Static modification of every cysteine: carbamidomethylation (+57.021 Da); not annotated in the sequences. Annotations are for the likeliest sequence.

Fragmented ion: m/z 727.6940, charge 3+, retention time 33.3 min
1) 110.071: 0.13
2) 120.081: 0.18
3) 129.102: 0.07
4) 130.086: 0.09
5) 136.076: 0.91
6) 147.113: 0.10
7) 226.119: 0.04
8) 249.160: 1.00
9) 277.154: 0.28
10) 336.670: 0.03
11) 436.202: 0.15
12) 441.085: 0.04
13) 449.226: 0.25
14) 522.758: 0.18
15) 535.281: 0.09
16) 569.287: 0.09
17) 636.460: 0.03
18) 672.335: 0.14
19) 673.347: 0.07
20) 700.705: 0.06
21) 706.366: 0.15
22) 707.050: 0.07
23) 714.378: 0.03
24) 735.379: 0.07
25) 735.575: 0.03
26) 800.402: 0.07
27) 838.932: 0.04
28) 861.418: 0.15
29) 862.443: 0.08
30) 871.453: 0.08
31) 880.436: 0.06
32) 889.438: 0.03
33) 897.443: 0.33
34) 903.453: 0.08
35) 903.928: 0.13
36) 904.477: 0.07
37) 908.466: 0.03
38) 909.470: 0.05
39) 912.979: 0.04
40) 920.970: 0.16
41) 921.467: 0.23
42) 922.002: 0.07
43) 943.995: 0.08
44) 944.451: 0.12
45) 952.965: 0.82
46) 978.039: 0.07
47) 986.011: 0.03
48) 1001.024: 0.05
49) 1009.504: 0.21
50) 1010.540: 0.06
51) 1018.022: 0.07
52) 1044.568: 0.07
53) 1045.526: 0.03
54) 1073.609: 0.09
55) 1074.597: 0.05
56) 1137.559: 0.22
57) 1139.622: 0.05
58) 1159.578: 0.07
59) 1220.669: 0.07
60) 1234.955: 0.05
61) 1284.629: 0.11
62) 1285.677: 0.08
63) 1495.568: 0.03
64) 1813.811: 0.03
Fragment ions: 110.071 is imm H | 120.081 is imm F | 129.102 is y1-H2O | 130.086 is y1-NH3 | 136.076 is imm Y | 147.113 is y1 | 226.119 is internal PQ | 249.160 is a2 | 277.154 is b2 | 336.670 is y6++ | 436.202 is y4 | 449.226 is y8++ | 522.758 is y9++ | 535.281 is y5 | 569.287 is b9++ | 672.335 is y6 | 706.366 is parent-CH4SO+++ | 800.402 is y7 | 897.443 is y8 | 920.970 is y16-CH4SO++ | 921.467 is y16-CH4SO++ iso1 | 944.451 is y16-NH3++ | 952.965 is y16++ | 1009.504 is y17++ | 1137.559 is b9 | 1284.629 is b10
Candidate sequences: {"YIVERTM[Oxidation]LDFPQHVSSDK": "99%"}
Modified residues: oxidation on M7; Molecular formula: C96H149N25O31S; Monoisotopic mass: 2180.0572 Da; Precursor mass error: +1.4 ppm; Intensity explained: 73%; From protein: Neurolysin, mitochondrial (NLN, Q9BYT8); Location: 99-116; Measured neutral mass: 2180.060 Da; Stretches of unproven order: V3-D9, S15-D17

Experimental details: Sample organism: Homo sapiens. The peptides come from proteins digested with trypsin. The data were collected using HCD fragmentation.